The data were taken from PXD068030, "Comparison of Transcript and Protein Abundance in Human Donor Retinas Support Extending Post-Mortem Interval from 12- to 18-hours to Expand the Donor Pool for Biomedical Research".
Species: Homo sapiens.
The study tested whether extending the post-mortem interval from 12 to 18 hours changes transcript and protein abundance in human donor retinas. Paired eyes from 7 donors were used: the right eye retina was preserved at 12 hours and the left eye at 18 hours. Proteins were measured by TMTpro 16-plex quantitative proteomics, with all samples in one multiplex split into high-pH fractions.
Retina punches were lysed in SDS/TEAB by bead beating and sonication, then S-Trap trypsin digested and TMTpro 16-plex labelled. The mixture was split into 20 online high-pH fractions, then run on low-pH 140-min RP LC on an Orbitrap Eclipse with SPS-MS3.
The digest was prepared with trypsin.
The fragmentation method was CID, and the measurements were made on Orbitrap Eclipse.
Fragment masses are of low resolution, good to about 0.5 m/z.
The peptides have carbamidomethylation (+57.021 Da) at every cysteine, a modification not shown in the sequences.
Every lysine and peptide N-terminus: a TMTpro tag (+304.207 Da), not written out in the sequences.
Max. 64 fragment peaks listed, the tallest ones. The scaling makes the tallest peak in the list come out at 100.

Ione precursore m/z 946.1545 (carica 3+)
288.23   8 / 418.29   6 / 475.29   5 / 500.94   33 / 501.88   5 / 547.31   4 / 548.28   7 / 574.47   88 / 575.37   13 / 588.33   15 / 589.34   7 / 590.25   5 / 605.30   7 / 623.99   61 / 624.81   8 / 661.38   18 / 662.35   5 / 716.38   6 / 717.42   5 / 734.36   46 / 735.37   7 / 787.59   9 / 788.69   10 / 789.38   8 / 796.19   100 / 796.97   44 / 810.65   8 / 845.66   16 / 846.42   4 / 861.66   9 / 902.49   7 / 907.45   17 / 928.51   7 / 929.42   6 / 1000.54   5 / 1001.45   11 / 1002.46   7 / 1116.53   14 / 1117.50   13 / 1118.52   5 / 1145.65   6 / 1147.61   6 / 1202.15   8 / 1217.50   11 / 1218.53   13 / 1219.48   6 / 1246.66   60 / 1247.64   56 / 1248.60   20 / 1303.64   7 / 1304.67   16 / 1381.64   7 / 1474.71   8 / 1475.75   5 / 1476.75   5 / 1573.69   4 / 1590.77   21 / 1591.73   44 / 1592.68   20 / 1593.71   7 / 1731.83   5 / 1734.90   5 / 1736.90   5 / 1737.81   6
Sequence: IENPNQFVPLYTDPQEVLEMR
Estimated confidence: 0.99
Chemical formula: C121[13C]7H199N29[15N]2O39S
Backbone bonds with an ion: 10 of 20
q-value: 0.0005
Protein match: Beta-adducin (ADD2, P35612)
Protein's organism: Homo sapiens
Precursor neutral mass: 2835.442 Da
Peak assignments:
ion	m/z
y2-H2O	288.23
b1	418.29
b6^2	500.94
b2	547.31
y4	548.28
b7^2	574.47
b8^2	623.99
b3	661.38
b3+i	662.35
y13^2	796.19
b11^2	810.65
y14^2	845.66
b6	1000.54
y8	1001.45
y8+i	1002.46
y9	1116.53
b7	1147.61
y10	1217.50
b8	1246.66
b8+i	1247.64
y13	1590.77